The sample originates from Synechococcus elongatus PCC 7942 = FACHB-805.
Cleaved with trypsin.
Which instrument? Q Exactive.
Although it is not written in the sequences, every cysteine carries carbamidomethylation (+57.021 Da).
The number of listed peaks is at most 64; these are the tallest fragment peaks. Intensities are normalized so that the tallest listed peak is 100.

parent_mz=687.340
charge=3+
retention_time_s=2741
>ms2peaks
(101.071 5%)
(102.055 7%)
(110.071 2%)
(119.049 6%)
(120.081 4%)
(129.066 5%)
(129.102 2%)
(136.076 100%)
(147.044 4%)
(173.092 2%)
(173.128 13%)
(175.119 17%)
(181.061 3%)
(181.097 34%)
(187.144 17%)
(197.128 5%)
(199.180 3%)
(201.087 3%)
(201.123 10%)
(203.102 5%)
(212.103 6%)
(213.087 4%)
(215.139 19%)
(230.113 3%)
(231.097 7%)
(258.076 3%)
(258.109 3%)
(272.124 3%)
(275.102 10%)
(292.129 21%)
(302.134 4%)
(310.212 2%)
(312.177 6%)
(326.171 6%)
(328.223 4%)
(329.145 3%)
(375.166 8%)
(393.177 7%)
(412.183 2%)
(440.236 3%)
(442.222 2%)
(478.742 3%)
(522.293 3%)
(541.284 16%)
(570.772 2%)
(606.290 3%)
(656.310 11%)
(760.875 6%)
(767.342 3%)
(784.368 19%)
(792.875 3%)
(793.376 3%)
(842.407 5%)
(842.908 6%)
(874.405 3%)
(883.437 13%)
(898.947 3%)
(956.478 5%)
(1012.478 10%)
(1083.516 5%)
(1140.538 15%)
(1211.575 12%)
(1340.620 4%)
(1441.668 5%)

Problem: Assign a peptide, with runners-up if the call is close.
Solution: YQTLLTEAGAEVQDTQHR, 0.99

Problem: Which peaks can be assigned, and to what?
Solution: 101.071 (immonium Q), 102.055 (immonium E), 110.071 (immonium H), 129.066 (internal AG), 136.076 (immonium Y), 173.092 (internal EA-CO), 175.119 (y1+), 187.144 (internal TL-CO), 197.128 (internal TL-H2O), 201.087 (internal EA), 203.102 (internal TE-CO), 212.103 (internal QT-H2O), 213.087 (internal TE-H2O), 215.139 (internal TL), 230.113 (internal QT), 231.097 (internal TE), 258.109 (internal EAG), 275.102 (b2-NH3+), 292.129 (b2+), 302.134 (internal TEA), 310.212 (internal TLL-H2O), 312.177 (y2+), 328.223 (internal TLL), 329.145 (internal EAGA), 375.166 (b3-H2O+), 393.177 (b3+), 440.236 (y3+), 442.222 (y7++), 541.284 (y4+), 570.772 (y10++), 606.290 (y11++), 656.310 (y5+), 767.342 (y6-NH3+), 784.368 (y6+), 883.437 (y7+), 1012.478 (y8+), 1083.516 (y9+), 1140.538 (y10+), 1211.575 (y11+), 1340.620 (y12+), 1441.668 (y13+)

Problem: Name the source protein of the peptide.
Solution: Small ribosomal subunit protein bS6 (rpsF, Q31SC5), residues 28 to 45.

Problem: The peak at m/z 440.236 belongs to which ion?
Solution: The peak at m/z 440.236 belongs to y3+, i.e. the last 3 residues (QHR), charge 1+.

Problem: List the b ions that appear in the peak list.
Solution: b2 and b3.